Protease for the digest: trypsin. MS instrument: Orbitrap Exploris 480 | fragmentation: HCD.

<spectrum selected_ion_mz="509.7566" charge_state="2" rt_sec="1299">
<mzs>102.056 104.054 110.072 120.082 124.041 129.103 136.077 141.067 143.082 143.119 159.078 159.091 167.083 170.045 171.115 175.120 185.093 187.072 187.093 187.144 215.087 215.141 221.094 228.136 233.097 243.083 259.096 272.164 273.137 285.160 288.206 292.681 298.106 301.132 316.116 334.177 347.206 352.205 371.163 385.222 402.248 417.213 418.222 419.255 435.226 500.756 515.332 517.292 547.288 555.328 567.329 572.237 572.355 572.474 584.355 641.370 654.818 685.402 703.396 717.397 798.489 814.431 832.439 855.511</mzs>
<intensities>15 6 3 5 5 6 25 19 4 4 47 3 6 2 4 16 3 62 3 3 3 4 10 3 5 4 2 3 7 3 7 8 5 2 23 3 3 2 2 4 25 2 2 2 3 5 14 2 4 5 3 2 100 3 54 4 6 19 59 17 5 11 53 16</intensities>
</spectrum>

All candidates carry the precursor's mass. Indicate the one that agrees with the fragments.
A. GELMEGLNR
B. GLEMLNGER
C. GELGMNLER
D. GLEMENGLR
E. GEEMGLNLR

GEEMGLNLR, labeled E. The number of matched b and y ions is 4 for A, 2 for B, 3 for C, 3 for D and 10 for E.

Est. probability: 99%
Matched peaks: 572.355 (y(5)) | 187.072 (b(2)) | 703.396 (y(6)) | 832.439 (y(7)) | 159.078 (a(2)) | 402.248 (y(3)) | 316.116 (b(3)) | 175.120 (y(1)) | 102.056 (imm(E)) | 515.332 (y(4)) | 814.431 (y(7)-H2O) | 288.206 (y(2)) | 104.054 (imm(M)) | 555.328 (y(5)-NH3) | 298.106 (b(3)-H2O) | 143.119 (int GL-CO) | 171.115 (int GL) | 385.222 (y(3)-NH3) | 285.160 (int GLN) | 228.136 (int LN) | 352.205 (y(6)++) | 259.096 (int EE)
Likely also present: YGLTPQALR (2+), giving 221.094 (b(2)) | 334.177 (b(3)) | 435.226 (b(4)) | 584.355 (y(5)) | 685.402 (y(6)) | 798.489 (y(7)) | 855.511 (y(8))